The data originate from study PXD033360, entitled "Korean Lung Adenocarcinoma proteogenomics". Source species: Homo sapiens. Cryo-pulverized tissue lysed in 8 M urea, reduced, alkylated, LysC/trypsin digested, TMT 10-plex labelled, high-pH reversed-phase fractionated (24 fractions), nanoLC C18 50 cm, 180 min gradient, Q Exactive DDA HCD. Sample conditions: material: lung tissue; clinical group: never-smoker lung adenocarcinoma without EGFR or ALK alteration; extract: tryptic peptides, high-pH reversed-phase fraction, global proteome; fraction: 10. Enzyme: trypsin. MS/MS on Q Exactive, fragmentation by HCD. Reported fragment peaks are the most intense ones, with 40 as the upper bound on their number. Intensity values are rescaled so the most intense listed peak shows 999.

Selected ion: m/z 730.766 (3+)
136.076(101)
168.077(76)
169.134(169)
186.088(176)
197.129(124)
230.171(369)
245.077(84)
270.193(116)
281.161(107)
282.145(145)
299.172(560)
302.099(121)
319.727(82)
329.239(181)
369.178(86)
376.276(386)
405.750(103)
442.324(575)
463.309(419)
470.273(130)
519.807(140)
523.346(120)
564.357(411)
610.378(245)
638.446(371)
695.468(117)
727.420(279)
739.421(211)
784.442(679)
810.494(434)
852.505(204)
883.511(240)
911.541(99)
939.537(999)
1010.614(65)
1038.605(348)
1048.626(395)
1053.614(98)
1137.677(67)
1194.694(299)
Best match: [+229.1629]-VLPVGDEVVGIVGYTSK[+229.1629], 99%
Elemental formula: C95[13C]8H170N20[15N]2O29
Calculated monoisotopic mass: 2189.2713 Da
Backbone bonds with an ion: 15 of 16
Protein match: 5'-nucleotidase (NT5E, P21589)
Fragment matches: 939.54 is b7 | 784.44 is y5 | 442.32 is b2 | 810.49 is b6 | 463.31 is y2 | 564.36 is y3 | 376.28 is y1 | 638.45 is b4 | 230.17 is tag ion | 1038.61 is b8 | 1194.69 is b10 | 727.42 is y4 | 883.51 is y6 | 329.24 is b1 | 169.13 is int(PV-CO) | 197.13 is int(PV) | 302.10 is int(GDE) | 695.47 is b5 | 136.08 is Y immonium | 911.54 is a7 | 1053.61 is y8 | 369.18 is int(PVGD) | 245.08 is int(DE) | 1137.68 is b9 | 1010.61 is a8